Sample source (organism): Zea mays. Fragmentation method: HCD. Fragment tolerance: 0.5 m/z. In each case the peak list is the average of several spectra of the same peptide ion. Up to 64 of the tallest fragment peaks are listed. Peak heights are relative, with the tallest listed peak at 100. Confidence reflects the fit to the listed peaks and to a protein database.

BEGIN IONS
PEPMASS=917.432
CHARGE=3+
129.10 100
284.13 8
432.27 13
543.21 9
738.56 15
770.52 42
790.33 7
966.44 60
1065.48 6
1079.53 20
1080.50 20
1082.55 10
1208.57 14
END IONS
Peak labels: 129.10 is y1-H2O | 432.27 is y4 | 770.52 is y13(2+) | 790.33 is a7 | 966.44 is y8 | 1065.48 is b9-NH3 | 1079.53 is y9 | 1082.55 is b9 | 1208.57 is y10
Likeliest peptide: FKPAYNPYTEPSM[Oxidation]EIFSYHDGLK
Est. probability: 90%
Other candidates: nothing close
Mods: oxidation on M13; Elemental formula: C128H180N28O38S; Theoretical neutral mass: 2749.2734 Da; Residues whose order the peaks leave open: F1-T9, P11-M13, F16-H19, D20-K23